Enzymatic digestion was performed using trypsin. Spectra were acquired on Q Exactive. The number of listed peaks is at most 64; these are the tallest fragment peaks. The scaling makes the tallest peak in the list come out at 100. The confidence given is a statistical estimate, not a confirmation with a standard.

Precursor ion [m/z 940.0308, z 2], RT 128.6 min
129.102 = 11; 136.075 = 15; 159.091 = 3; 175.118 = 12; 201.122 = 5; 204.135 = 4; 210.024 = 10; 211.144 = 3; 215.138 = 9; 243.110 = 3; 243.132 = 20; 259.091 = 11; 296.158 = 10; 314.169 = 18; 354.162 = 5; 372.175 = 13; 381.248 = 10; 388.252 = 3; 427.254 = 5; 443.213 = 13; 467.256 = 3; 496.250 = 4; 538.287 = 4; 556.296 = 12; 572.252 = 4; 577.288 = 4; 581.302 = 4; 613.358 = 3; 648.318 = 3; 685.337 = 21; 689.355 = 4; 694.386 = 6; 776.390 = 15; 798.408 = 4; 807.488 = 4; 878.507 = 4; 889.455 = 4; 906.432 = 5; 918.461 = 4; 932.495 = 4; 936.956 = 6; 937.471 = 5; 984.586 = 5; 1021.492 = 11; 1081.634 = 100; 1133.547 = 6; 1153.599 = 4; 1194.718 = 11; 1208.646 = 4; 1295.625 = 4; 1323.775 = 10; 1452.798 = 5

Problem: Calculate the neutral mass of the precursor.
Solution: Applying (m/z − 1.00728) × 2 yields 1878.047 Da.

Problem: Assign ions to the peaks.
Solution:
129.102,y1-H2O
204.135,y2
211.144,internal LP
215.138,a2
243.110,internal NQ
243.132,b2
259.091,internal EE
296.158,b3-H2O
314.169,b3
354.162,internal LEE-H2O
372.175,internal LEE
388.252,y4
427.254,b4
443.213,internal ALEE
538.287,b5-H2O
556.296,b5
581.302,internal PGAINQ
685.337,b6
984.586,y10
1081.634,y11
1194.718,y12
1323.775,y13
1452.798,y14

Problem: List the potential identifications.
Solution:
1. EIALEELPGAINQILAGK	very strong

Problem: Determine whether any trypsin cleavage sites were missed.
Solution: None present.

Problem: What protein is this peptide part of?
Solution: Probable oxidoreductase (PA1833, Q9I2R2), residues 303 to 320.

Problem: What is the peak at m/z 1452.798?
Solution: The peak at m/z 1452.798 belongs to y14, i.e. the last 14 residues (EELPGAINQILAGK), charge 1+.